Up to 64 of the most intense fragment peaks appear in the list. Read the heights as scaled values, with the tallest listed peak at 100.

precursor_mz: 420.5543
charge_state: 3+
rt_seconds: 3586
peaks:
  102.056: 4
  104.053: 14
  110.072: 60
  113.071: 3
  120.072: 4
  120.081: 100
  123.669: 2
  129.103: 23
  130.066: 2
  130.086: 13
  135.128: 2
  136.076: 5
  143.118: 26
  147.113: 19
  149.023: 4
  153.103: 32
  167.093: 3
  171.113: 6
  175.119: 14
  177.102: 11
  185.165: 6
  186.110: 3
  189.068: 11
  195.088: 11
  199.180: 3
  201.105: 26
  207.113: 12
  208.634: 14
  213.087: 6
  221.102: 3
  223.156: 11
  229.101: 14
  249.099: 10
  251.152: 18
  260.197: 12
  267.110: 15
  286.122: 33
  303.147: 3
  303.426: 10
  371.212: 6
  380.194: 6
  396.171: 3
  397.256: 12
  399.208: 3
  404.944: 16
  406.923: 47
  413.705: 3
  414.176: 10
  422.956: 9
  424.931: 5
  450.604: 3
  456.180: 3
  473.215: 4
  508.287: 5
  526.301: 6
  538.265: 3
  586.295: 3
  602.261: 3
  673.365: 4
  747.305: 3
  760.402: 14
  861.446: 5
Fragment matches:
147.113,y1+
260.197,y2+
397.256,y3+
526.301,y4+
673.365,y5+
760.402,y6+
861.446,y7+
229.101,b2+
286.122,b3+
399.208,b4+
129.103,y1-H2O+
130.086,y1-NH3+
508.287,y4-H2O+
201.105,a2+
371.212,a4+
143.118,int. GL-CO
171.113,int. GL
189.068,int. MG
223.156,int. HL-CO
249.099,int. EH-H2O
251.152,int. HL
267.110,int. EH
380.194,int. EHL
396.171,int. FEH-H2O
414.176,int. FEH
102.056,E immonium
104.053,M immonium
110.072,H immonium
120.081,F immonium
Rank 1: PMGLTSFEHLK
Certainty: 99%
Alternative assignments: none in contention
Modifications: none
Formula: C57H90N14O16S
Calculated monoisotopic mass: 1258.6380 Da
Share of listed intensity explained: 65%
Cleavages seen: 9 of 10
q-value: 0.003
Protein: Putative protein-lysine deacylase ABHD14B (ABHD14B, A0ABI8A1N4)
Protein positions: 163-173
Observed mass: 1258.641 Da
Order not fixed by the main ion series: P1-M2

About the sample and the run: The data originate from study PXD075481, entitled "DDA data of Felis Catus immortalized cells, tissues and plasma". Biological source: Felis catus. Proteins were cut into peptides with trypsin. How were the spectra acquired? On Q Exactive HF, using HCD.